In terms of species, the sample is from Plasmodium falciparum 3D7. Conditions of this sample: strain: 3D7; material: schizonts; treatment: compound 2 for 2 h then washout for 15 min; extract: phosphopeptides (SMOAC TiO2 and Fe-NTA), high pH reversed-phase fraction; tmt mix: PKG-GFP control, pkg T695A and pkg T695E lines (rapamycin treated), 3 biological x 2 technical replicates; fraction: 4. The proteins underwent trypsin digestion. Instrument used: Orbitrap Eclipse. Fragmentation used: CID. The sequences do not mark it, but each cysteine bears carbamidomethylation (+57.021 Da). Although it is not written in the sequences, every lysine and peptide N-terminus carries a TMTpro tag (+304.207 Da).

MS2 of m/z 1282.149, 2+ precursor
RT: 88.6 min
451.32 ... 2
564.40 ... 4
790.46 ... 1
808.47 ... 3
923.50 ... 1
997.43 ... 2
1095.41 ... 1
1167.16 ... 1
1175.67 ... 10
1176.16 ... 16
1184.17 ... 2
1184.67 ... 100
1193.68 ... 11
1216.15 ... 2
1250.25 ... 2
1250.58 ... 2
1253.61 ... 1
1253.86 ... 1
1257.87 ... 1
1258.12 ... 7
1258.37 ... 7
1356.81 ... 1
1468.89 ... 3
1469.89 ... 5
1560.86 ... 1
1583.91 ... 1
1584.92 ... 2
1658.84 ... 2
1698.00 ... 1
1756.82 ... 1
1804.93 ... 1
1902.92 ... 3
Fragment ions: 451.32 (y1 +K), 564.40 (y2 +I), 808.47 (y4 +ED), 923.50 (y5 +D), 1468.89 (y7 +LK), 1583.91 (y8 +D), 1095.41 (b6), 790.46 (y4-H2O), 997.43 (b6-H3PO4), 1469.89 (y7 13C)
Best hit: S[Phospho]NNS[Phospho]IDLKDEDIK
Estimated confidence: 90%
Modified residues: phosphorylation on S1 and phosphorylation on S4; Matched intensity: 11%; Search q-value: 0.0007; Source protein: Regulator of chromosome condensation, putative (PF3D7_0711500, C0H4M6); Protein positions: 187-199; Organism: Plasmodium falciparum; Precursor neutral mass: 2562.283 Da